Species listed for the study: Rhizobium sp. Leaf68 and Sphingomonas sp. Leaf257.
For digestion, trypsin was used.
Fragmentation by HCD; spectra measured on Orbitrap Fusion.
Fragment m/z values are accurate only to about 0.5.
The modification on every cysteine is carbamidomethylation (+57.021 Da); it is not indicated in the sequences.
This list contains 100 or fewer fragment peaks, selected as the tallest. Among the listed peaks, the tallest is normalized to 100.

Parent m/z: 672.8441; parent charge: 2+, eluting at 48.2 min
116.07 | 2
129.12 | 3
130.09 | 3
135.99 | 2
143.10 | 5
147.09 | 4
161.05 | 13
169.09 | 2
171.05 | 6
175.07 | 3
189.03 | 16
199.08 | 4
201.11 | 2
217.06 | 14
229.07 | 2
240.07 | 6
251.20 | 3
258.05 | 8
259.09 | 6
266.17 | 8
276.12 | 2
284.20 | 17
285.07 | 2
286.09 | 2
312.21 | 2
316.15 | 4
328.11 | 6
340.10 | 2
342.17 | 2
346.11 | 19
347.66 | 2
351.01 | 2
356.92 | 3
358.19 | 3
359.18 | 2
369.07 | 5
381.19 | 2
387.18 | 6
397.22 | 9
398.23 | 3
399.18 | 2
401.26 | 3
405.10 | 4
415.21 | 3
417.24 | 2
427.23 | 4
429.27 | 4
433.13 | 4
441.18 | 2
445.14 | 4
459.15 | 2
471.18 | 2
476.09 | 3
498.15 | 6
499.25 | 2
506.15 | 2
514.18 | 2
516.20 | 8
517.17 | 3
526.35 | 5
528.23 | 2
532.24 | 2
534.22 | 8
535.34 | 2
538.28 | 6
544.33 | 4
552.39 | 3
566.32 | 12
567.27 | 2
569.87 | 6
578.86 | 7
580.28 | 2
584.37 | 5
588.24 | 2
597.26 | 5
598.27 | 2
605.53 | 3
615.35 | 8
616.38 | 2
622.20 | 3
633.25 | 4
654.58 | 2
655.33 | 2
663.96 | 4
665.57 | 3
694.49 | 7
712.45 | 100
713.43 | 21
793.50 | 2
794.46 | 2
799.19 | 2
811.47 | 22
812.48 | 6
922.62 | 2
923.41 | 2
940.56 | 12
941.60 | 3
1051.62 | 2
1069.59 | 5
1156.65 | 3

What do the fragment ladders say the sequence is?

Neutral mass 1343.674 Da (precursor m/z 672.8441, 2+).

y ladder (C-terminus first), start = water + proton (19.018):
y1 147.09: +128.07 = K/Q
y2 284.20: +137.11 = H
y3 397.22: +113.02 = L/I
y4 544.33: +147.11 = F
y5 615.35: +71.02 = A
y6 712.45: +97.10 = P
y7 811.47: +99.02 = V
y8 940.56: +129.09 = E
y9 1069.59: +129.03 = E
y10 1156.65: +87.06 = S
From the final y ion to the whole peptide (MH+): 188.03 = a gap that could be G + M, or S + T

Reading from the N-terminal end, the b series starts at a proton (1.007):
b2 189.03: +188.02 = a gap that could be G + M, or S + T
b3 276.12: +87.09 = S
b4 405.10: +128.98 = E
b5 534.22: +129.12 = E
b6 633.25: +99.03 = V

Putting the steps together: [188.02]SEEVPAFLH(K/Q). This is not a full sequence. L = Leu or Ile.

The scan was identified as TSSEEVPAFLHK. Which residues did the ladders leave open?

- TS: calculated 188.080, observed 188.02
The whole peptide comes to 1343.672 Da, against 1343.674 measured.

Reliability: very high
Annotated peaks: y1-H2O at 129.12; y1-NH3 at 130.09; y1 at 147.09; a2 at 161.05; b2-H2O at 171.05; b2 at 189.03; b3-H2O at 258.05; y2-H2O at 266.17; b3 at 276.12; y2 at 284.20; b4-H2O at 387.18; y3 at 397.22; b4 at 405.10; b5-H2O at 516.20; b5-H2O M+1 at 517.17; b5 at 534.22; b5 M+1 at 535.34; y4 at 544.33; y5 at 615.35; y5 M+1 at 616.38; b6 at 633.25; y6 at 712.45; y6 M+1 at 713.43; y7-H2O at 793.50; y7 at 811.47; y7 M+1 at 812.48; y8 at 940.56; y8 M+1 at 941.60; y9-H2O at 1051.62; y9 at 1069.59; y10 at 1156.65